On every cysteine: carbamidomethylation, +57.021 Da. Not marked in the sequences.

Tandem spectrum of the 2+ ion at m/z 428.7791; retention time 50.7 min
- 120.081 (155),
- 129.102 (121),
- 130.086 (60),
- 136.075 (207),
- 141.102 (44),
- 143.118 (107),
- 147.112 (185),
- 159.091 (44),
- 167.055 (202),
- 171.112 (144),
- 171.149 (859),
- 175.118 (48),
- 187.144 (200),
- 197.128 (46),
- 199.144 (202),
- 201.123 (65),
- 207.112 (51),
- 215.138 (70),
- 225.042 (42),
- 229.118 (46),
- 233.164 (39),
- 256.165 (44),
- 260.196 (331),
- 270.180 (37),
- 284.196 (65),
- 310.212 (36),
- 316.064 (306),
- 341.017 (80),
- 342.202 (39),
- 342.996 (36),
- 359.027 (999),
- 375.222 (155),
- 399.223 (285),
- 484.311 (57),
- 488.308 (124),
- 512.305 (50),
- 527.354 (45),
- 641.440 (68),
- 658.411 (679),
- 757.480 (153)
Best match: VVGILDIK
Certainty: confident, 99%
Not ruled out: n/a
Molecular formula: C40H73N9O11 | Calculated mass: 855.5430 Da | Precursor mass error: +0.8 ppm | Cleavages seen: 7 of 7 | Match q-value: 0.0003 | Residues the ladder does not order: none
Interpreted peaks: {"129.102": "y1-H2O", "130.086": "y1-NH3", "143.118": "int GI-CO", "147.112": "y1", "171.112": "int GI", "171.149": "a2", "199.144": "b2", "201.123": "int LD-CO", "229.118": "int LD", "256.165": "b3", "260.196": "y2", "270.180": "int VGI", "284.196": "int GIL", "342.202": "int ILD", "375.222": "y3", "399.223": "int GILD", "488.308": "y4", "658.411": "y6", "757.480": "y7"}

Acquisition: Taxon: Actinia fragacea. Recorded for this sample: material: nematocysts; extract: SDT buffer protein extract, trypsin digest. The proteins underwent trypsin digestion. Tandem mass spectra were obtained on Q Exactive HF.